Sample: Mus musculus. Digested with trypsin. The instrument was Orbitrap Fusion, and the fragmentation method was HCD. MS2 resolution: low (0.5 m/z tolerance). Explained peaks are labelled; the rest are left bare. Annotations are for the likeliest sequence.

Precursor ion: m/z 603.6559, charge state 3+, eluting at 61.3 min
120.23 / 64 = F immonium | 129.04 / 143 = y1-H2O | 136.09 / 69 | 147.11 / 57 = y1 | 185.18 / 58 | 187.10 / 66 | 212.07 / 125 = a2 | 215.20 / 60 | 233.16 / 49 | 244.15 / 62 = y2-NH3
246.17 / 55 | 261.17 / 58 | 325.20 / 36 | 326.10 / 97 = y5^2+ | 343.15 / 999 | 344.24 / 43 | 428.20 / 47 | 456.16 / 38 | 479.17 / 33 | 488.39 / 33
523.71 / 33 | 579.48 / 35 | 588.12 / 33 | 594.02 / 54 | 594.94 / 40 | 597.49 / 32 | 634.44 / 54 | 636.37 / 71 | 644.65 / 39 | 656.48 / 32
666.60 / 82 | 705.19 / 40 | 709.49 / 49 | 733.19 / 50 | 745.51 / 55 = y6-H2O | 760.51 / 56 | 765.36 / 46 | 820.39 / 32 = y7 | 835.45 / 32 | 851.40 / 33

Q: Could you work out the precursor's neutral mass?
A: 1807.946 Da, obtained as 3 × (m/z − 1.00728).

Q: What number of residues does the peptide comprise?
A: Its length is 15 residues.

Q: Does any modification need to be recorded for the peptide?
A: Yes (cyclisation to pyroglutamate on the N-terminus).

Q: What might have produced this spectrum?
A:
  [-17.0265]-QQKEIIEHGIELFNK - 99%

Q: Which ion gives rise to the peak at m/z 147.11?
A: The ion at m/z 147.11 is y1, corresponding to the last residue (K), charge 1+.